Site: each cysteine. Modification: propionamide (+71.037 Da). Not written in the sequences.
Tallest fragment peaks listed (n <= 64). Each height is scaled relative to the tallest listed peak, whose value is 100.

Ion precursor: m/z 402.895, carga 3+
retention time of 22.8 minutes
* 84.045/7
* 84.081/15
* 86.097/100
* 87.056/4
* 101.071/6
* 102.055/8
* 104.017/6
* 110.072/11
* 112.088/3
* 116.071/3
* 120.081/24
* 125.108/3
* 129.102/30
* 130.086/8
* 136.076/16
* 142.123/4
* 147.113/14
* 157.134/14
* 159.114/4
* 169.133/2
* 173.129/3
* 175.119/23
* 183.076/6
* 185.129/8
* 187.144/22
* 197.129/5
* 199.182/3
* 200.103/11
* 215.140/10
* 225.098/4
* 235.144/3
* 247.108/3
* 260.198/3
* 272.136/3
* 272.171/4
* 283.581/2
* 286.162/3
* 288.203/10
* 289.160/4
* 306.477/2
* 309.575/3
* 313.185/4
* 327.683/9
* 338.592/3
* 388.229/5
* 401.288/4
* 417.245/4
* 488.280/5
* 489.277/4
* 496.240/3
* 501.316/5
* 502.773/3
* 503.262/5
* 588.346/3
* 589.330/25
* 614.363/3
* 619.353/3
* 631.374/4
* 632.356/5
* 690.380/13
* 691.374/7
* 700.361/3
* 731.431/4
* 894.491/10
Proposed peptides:
* IAQYVEEVKK, probability 98%
Chemical formula: C55H91N13O17 | Monoisotopic mass: 1205.6656 Da | Share of listed intensity explained: 47% | Bond coverage: 5 of 9 | Source protein: Syntaxin 2 (STX2, F1MNQ8) | Position in protein: 46-55 | Protein's organism: Bos taurus | Residues whose order the peaks leave open: I1-A2, E6-K9
Assigned peaks: immonium E-18 at 84.05 | immonium K-17 at 84.08 | immonium L/I at 86.10 | immonium Q at 101.07 | immonium E at 102.06 | y(1)-18 at 129.10 | y(1)-17 at 130.09 | immonium Y at 136.08 | y(1) at 147.11 | a(2) at 157.13 | b(2) at 185.13 | b(3) at 313.19 | y(8)-18^2+ at 502.77 | y(8)-17^2+ at 503.26 | y(5)-18 at 614.36 | y(5) at 632.36 | y(6) at 731.43 | y(7) at 894.49

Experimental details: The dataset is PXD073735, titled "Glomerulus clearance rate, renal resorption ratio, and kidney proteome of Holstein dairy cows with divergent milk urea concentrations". This sample is of Bos taurus origin. Conditions of this sample: strain: German Holstein; material: kidney cortex and medulla; medium: total mixed ration, 15% crude protein. Proteins were proteolysed with trypsin. Instrument | Q Exactive HF.